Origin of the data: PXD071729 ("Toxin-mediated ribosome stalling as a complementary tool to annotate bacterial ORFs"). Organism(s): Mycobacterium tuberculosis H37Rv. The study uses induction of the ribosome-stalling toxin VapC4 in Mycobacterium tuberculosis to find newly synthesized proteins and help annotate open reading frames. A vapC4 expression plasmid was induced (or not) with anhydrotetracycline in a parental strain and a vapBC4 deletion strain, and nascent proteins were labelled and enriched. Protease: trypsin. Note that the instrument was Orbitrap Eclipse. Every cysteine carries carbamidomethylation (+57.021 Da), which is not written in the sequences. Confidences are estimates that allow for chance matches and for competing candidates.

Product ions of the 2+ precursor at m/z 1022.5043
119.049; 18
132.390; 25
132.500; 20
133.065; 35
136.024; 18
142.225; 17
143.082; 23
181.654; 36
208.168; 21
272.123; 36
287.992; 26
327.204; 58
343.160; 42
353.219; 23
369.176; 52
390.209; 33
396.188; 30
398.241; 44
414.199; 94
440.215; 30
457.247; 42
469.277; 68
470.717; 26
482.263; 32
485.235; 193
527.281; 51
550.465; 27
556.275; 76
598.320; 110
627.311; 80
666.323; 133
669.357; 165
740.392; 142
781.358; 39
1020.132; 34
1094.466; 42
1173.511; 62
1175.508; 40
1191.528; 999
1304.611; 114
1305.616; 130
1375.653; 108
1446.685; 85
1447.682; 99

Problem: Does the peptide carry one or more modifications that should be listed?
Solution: No reportable modification.

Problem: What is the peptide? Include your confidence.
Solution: AAEAAAIAALPPSEDFESGAR
Certainty: secure
Runners-up: none in contention

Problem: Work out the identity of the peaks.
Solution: y11 1191.528 | b6 485.235 | b8 669.357 | b9 740.392 | y6 666.323 | y12 M+1 1305.616 | y12 1304.611 | b7 598.320 | y13 1375.653 | y14 M+1 1447.682 | b5 414.199 | y14 1446.685 | y11-H2O 1173.511 | internal AAAI 327.204 | y10 1094.466 | b4 343.160 | b3 272.123 | y4 390.209 | b5-H2O 396.188 | internal AALP 353.219 | b2 143.082